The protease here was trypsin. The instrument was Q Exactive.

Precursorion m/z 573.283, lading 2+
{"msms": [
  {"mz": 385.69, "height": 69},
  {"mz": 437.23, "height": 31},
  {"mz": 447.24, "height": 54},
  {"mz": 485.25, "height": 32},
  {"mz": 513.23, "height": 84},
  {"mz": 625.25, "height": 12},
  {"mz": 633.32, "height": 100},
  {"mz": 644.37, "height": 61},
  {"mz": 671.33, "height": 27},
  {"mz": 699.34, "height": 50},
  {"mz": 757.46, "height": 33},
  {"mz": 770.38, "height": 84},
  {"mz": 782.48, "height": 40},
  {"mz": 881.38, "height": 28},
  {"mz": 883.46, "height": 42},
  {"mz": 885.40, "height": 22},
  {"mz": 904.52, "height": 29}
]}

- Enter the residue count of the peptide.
  A total of 8 residues.

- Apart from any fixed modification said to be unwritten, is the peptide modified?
  No.

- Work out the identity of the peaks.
  385.69 → y5^2
437.23 → internal LHW
447.24 → y3
633.32 → y4
671.33 → a5
699.34 → b5
770.38 → y5
883.46 → y6
885.40 → b6

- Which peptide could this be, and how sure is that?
  DFLHWWNK
Estimated probability: 0.99
Runners-up: none in contention

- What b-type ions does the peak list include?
  b5 and b6.

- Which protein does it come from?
  NADH dehydrogenase [ubiquinone] iron-sulfur protein 7, mitochondrial (At5g11770, Q42577), residues 211 to 218.

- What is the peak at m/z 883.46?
  The ion at m/z 883.46 is y6, corresponding to the last 6 residues (LHWWNK), charge 1+.